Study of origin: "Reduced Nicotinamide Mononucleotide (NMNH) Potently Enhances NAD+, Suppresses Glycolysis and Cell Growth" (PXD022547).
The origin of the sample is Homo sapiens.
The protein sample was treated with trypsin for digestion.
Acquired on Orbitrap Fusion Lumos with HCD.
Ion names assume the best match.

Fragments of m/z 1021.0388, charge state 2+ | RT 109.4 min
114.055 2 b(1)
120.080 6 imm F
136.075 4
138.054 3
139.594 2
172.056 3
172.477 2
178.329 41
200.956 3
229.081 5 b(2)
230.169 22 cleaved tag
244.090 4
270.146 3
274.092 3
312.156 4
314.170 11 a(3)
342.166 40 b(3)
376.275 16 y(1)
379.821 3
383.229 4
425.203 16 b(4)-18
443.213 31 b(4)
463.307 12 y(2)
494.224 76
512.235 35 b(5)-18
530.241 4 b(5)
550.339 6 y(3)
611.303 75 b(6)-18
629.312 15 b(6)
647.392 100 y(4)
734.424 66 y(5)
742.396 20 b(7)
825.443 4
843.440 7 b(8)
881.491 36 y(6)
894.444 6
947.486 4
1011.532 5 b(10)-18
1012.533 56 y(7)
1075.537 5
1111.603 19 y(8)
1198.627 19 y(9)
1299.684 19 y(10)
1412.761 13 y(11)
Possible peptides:
- (+42.01)-ADLTSVLTSVMFSPSSK(+229.16): very high, 99%
Mods: acetylation on the N-terminus and a TMT 6/10/11-plex tag on K17; Calculated monoisotopic mass: 2040.0652 Da; Error: -1.1 ppm; Matched intensity: 79%; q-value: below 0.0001; Protein: Isoform 2 of RNA-binding protein Musashi homolog 2 (MSI2, Q96DH6-2); Position in protein: 2-18; Organism: Homo sapiens